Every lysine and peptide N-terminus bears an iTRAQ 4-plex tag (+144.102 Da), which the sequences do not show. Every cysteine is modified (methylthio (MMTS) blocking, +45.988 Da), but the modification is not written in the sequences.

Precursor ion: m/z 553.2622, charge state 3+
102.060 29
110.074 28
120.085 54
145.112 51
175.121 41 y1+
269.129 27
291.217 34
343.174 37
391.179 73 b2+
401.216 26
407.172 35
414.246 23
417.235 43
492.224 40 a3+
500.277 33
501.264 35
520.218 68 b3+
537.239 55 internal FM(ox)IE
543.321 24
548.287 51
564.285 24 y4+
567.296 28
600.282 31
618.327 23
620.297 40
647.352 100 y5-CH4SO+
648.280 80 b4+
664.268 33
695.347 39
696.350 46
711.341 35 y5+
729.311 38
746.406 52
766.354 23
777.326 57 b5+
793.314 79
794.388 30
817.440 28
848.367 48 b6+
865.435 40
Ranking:
1. MDEQEAVFM(ox)IER | 99%
Modified residues: oxidation on M9; Formula: C67[13C]3H112N17[15N]O24S2; Theoretical neutral mass: 1656.7609 Da; Backbone bonds with an ion: 8 of 11; Protein's organism: Acidithiobacillus ferrooxidans

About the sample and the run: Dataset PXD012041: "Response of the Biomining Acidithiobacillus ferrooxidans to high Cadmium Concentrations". Organism(s): Acidithiobacillus ferrooxidans ATCC 53993. Sample details: strain: ATCC 53993; material: cells; itraq mix: control (114), adapted to 100 mM CdSO4 (115), 60 min shock in 75 mM CdSO4 (116). Protein digestion was performed with trypsin. The instrument in this experiment was TripleTOF 5600.